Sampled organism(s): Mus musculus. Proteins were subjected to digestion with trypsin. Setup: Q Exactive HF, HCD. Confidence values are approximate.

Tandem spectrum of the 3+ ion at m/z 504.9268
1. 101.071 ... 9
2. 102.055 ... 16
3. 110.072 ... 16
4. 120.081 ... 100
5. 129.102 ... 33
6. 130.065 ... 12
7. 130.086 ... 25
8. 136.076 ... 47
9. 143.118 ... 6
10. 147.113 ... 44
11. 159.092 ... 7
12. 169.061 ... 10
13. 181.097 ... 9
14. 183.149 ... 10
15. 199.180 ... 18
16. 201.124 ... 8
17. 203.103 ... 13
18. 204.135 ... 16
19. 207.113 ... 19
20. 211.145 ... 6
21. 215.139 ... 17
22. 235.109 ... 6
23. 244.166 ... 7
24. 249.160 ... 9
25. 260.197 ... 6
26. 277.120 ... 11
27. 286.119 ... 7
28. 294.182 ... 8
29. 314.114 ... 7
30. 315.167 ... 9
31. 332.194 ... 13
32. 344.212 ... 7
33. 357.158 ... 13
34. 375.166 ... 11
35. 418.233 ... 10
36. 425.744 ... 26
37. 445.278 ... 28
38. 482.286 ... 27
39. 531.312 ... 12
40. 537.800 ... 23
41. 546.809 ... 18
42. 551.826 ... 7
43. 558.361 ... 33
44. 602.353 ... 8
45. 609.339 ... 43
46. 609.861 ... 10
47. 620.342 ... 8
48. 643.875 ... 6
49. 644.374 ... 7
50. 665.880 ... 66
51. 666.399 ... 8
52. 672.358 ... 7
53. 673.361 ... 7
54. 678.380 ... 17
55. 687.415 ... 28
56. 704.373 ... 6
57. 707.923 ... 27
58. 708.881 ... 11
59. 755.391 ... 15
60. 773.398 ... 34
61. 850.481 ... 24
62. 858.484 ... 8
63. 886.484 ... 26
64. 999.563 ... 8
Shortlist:
- EGSFELYGDRVLK (99%)
Formula: C68H105N17O22; Theoretical neutral mass: 1511.7620 Da; Matched intensity: 40%; Cleavages seen: 7 of 12; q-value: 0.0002; Protein's organism: Mus musculus; Precursor neutral mass: 1511.759 Da
Matched peaks: 102.055 = a1; 120.081 = immonium F; 129.102 = y1-H2O; 130.086 = y1-NH3; 136.076 = immonium Y; 147.113 = y1; 169.061 = b2-H2O; 260.197 = y2; 344.212 = y6^2+; 425.744 = y7^2+; 482.286 = y8^2+; 537.800 = y9-H2O^2+; 546.809 = y9^2+; 620.342 = y10^2+; 687.415 = y6; 850.481 = y7